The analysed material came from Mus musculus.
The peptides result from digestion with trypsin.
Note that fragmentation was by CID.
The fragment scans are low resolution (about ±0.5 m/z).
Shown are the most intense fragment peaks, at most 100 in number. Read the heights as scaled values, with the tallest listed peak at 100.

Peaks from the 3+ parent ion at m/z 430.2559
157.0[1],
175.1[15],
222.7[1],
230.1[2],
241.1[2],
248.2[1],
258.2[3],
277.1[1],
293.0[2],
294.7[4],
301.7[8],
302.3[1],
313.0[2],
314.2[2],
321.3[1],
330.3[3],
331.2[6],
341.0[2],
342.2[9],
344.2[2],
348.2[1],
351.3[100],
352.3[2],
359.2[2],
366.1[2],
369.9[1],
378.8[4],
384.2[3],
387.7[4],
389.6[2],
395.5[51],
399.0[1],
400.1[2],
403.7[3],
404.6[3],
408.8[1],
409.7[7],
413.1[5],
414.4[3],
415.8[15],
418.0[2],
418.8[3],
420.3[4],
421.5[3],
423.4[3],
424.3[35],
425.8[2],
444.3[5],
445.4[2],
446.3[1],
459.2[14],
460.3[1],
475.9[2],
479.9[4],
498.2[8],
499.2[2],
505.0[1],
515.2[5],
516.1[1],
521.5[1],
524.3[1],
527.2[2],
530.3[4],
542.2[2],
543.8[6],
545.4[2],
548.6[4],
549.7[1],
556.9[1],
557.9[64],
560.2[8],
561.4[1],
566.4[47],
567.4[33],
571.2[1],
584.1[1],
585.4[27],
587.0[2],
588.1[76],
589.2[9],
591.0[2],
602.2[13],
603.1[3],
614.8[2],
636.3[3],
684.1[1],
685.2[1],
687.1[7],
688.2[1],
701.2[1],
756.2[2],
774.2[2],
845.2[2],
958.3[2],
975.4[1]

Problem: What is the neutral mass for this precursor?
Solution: 1287.746 Da, which is the difference m/z − 1.00728 multiplied by 3.

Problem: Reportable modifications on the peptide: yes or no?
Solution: Modified: yes (a TMT 6/10/11-plex tag on the N-terminus).

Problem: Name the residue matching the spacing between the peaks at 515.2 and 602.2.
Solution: Difference 87.0, in line with serine (S) (residue mass 87.0).

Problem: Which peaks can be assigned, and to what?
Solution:
175.1,y1
444.3,y3
515.2,y4
258.2,y4^2+
602.2,y5
301.7,y5^2+
351.3,y6^2+
415.8,y7^2+
459.2,b2
588.1,b3
774.2,b5
387.7,b5^2+
423.4,b6^2+
557.9,b8^2+
585.4,y5-NH3
342.2,y6-H2O^2+
560.2,a3
424.3,precursor-H2O^3+
445.4,y3 isotope
460.3,b2 isotope
516.1,y4 isotope
589.2,b3 isotope
603.1,y5 isotope

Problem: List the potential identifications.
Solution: (+229.16)-TQEVSALRR
Probability: 99%

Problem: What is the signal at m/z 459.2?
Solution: Peak at m/z 459.2, assigned b2: the first 2 residues (TQ), charge 1+.